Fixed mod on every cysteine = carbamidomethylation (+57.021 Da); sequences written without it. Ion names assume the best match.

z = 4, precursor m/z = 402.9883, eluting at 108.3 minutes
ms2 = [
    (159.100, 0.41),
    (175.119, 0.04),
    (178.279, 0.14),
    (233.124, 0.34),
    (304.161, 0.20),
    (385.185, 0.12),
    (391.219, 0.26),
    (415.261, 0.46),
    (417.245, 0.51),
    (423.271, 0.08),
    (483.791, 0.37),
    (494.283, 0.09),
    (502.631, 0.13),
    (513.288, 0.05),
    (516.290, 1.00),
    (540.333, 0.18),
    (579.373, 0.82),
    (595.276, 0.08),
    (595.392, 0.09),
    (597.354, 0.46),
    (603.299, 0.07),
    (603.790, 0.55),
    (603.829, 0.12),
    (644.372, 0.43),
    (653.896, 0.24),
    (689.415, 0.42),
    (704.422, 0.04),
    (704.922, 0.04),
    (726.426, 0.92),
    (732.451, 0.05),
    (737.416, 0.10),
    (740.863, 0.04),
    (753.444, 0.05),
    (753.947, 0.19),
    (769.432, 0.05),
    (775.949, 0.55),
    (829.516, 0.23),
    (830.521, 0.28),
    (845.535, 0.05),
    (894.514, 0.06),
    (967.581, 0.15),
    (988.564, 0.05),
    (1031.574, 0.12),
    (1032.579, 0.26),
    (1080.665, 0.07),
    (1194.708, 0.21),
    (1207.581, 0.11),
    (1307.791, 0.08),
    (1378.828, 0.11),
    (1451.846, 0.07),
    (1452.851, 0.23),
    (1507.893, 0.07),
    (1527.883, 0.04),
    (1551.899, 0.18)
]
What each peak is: y1 +R at 175.119; y5 at 595.392; y6 +H at 732.451; y7 +L at 845.535; z1 +R at 159.100; z5 at 579.373; z7 +LH at 829.516; z7(2+) at 415.261; z8(2+) +H at 483.791; z9(2+) +I at 540.333; z10(2+) +N at 597.354; z11(2+) +L at 653.896; z12(2+) +A at 689.415; z13(2+) +Q at 753.444; z13(3+) at 502.631; c2 +SQ at 233.124; c3 +A at 304.161; c4 +L at 417.245; c6 +NI at 644.372; c7(2+) +H at 391.219; c8 +L at 894.514; c9 +H at 1031.574; c9(2+) at 516.290; c13 at 1451.846; c13(2+) at 726.426; z7+H at 830.521; z8+H at 967.581; z9+H at 1080.665; z10+H at 1194.708; z11+H at 1307.791; z12+H at 1378.828
Potential peptides:
1) SQALNIHLHLPLPR [confident]
Modifications: none
Calculated monoisotopic mass: 1607.9260 Da
Mass error: -1.2 ppm
Intensity explained: 73%
Cleavages seen: 10 of 13
Protein match: AP-4 complex subunit mu-1 (Ap4m1, Q9JKC7)
Residues: 325-338
Order not shown by the fragments: L10-P13

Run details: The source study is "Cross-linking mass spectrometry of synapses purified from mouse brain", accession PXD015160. Species: Mus musculus. Enzyme used for proteolysis: trypsin. Instrument used: LTQ Orbitrap. Fragmentation used: ETD.